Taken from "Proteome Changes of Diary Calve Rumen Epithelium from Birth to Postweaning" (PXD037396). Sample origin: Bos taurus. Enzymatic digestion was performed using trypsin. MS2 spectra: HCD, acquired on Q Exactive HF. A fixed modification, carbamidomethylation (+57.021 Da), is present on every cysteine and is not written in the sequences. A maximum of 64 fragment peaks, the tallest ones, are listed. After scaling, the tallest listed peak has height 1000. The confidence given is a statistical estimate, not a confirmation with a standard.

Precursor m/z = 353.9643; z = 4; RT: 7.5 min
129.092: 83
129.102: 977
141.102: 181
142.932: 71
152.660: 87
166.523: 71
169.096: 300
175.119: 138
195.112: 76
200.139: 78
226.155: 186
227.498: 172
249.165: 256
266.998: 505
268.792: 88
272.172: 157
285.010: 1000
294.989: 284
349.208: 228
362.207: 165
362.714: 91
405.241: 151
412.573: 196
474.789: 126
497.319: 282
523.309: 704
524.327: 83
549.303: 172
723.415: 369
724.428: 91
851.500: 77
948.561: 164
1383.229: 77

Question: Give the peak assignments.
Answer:
ion	m/z
y1	175.119
b2	200.139
y4^2	249.165
y2	272.172
y9^3	349.208
y6^2	362.207
y11^3	405.241
y8^2	474.789
y4	497.319
y9^2	523.309
internal PPKPE	549.303
y6	723.415
y7	851.500
y8	948.561

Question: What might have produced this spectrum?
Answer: AKPAPPKPEPKPR
Estimated confidence: almost certain

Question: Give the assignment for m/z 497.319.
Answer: You are looking at y4 at m/z 497.319, which corresponds to the last 4 residues (PKPR), charge 1+.